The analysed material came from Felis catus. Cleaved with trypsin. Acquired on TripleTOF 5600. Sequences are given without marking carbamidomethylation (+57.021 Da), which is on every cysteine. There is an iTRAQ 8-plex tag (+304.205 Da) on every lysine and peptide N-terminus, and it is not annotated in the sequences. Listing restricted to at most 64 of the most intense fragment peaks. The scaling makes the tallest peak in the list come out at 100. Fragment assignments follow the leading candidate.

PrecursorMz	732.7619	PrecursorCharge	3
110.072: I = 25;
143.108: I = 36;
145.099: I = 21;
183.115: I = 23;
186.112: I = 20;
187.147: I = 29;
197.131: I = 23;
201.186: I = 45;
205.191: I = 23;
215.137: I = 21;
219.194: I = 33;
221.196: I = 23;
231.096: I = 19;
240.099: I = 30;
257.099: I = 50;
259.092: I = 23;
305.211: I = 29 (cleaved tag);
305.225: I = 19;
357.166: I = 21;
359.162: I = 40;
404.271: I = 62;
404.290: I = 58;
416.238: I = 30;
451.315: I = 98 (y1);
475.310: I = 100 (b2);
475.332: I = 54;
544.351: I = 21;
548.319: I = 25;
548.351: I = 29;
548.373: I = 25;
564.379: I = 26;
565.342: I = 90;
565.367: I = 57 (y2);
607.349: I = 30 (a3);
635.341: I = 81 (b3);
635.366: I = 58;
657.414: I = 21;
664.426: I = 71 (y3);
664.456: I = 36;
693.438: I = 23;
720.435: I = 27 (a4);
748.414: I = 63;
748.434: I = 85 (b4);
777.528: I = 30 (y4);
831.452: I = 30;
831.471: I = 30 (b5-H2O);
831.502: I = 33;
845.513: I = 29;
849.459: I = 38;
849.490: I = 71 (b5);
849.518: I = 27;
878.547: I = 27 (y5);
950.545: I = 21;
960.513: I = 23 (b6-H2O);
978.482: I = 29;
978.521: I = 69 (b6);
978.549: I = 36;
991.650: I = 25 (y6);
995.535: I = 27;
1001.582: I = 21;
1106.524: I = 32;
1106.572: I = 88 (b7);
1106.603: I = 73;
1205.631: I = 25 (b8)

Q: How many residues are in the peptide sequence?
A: Peptide length = 14 residues.

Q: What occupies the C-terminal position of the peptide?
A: Lysine, K.

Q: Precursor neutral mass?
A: 2195.264 Da, found by subtracting 1.00728 from the m/z and multiplying the difference by 3.

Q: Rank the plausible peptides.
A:
1. VACITEQVLTLVNK | firm